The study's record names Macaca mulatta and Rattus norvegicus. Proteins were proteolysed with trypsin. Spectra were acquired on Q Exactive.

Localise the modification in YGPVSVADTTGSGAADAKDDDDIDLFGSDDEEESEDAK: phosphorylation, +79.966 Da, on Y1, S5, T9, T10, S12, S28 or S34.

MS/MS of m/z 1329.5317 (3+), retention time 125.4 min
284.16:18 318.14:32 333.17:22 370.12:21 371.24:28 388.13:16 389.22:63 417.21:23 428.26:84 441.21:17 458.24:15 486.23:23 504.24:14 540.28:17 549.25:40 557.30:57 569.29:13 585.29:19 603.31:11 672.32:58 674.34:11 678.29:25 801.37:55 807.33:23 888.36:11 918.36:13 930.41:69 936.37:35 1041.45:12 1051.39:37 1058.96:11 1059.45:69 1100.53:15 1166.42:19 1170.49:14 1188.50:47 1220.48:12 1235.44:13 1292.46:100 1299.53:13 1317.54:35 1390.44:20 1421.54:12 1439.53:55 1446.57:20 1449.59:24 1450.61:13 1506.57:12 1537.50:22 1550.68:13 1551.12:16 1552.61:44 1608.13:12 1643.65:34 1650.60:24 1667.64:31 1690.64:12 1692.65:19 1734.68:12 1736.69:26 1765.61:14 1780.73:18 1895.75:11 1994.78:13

The evidence from y5 at 549.25, y8 at 936.37 and y9 at 1051.39 fits S28 and not S34. The evidence from y12 at 1390.44, y13 at 1537.50 and y14 at 1650.60 fits S28 and not S12. S28, not T10, is consistent with y12 at 1390.44, y13 at 1537.50 and y14 at 1650.60. The site is S28: YGPVSVADTTGSGAADAKDDDDIDLFGS(ph)DDEEESEDAK.

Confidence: 90%
Peaks accounted for: 333.17 y3 +DAK, 549.25 y5 +SE, 678.29 y6 +E, 807.33 y7 +E, 936.37 y8 +E, 1051.39 y9 +D, 1166.42 y10 +D, 1390.44 y12 +GS(ph), 1537.50 y13 +F, 1650.60 y14 +L, 1765.61 y15 +D, 318.14 b3 +YGP, 417.21 b4 +V, 504.24 b5 +S, 603.31 b6 +V, 674.34 b7 +A, 918.36 y8-H2O, 1235.44 y11-H3PO4, 1292.46 y12-H3PO4, 1439.53 y13-H3PO4, 1552.61 y14-H3PO4, 1667.64 y15-H3PO4, 1780.73 y16-H3PO4, 1895.75 y17-H3PO4, 1220.48 y22-H3PO4 2+, 1608.13 y31-H3PO4 2+, 1643.65 y32-H3PO4 2+, 1736.69 y34-H3PO4 2+, 486.23 b5-H2O, 585.29 b6-H2O, 389.22 a4, 284.16 internal PVS, 370.12 internal EEE-H2O, 388.13 internal EEE, 569.29 internal PVSVAD